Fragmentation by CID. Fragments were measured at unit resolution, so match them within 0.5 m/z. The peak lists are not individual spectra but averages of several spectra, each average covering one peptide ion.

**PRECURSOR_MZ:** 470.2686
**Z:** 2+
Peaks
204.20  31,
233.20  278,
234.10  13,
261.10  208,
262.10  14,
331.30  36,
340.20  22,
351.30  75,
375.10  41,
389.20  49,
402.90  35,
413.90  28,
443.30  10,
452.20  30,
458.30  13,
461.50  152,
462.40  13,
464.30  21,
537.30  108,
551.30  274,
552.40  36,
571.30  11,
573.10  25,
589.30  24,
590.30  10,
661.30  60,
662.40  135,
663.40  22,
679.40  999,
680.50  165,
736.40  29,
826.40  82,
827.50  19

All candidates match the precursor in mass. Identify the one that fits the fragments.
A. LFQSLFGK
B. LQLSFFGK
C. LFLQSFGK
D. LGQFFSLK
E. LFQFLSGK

Candidate A. Count of matched b and y ions: 12 for A, 6 for B, 9 for C, 3 for D and 9 for E.

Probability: 99%
Explained peaks: 204.20 is y2; 233.20 is a2; 261.10 is b2; 331.30 is y6-H2O++; 340.20 is y6++; 351.30 is y3; 389.20 is b3; 413.90 is y7++; 461.50 is precursor-H2O++; 464.30 is y4; 551.30 is y5; 552.40 is y5 isotope; 571.30 is b5-H2O; 589.30 is b5; 590.30 is b5 isotope; 661.30 is y6-H2O; 662.40 is y6-NH3; 663.40 is y6-NH3 isotope; 679.40 is y6; 680.50 is y6 isotope; 736.40 is b6; 826.40 is y7; 827.50 is y7 isotope